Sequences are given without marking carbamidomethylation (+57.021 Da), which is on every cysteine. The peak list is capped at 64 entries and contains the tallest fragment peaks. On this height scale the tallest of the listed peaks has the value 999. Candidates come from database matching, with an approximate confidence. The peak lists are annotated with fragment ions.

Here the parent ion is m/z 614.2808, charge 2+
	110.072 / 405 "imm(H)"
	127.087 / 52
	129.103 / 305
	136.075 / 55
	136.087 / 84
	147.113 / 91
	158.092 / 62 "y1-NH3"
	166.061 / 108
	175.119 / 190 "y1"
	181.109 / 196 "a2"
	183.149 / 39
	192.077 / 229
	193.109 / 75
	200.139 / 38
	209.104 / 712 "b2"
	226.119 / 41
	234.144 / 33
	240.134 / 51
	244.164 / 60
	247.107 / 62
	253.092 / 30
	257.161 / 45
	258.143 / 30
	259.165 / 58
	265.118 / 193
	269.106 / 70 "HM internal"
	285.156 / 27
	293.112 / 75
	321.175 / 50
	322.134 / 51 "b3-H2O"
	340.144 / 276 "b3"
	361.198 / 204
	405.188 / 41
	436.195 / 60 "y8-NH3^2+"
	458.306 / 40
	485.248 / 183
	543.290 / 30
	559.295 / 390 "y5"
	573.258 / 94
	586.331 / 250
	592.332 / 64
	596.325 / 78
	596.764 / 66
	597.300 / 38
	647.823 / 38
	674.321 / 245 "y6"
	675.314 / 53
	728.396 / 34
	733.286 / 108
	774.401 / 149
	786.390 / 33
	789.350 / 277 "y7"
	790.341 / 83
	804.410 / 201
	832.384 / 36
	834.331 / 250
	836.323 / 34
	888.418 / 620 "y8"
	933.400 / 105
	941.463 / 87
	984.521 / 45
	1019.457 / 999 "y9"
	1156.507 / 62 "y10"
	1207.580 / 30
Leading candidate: AHMVDDAQNAR [almost certain]
Theoretical neutral mass: 1226.5462 Da
Share of listed intensity explained: 52%
Bond coverage: 7 of 10
Source protein: Heterogeneous nuclear ribonucleoprotein A1, A2/B1 homolog isoform X1 (552027, A0A7M7GPH2)
Species: Apis mellifera
Precursor neutral mass: 1226.547 Da
Order taken from the database: A7-A10

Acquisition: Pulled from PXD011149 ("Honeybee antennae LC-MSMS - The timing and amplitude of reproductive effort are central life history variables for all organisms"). The analysed material came from Apis mellifera. The proteins were cleaved with trypsin. Instrument | Q Exactive.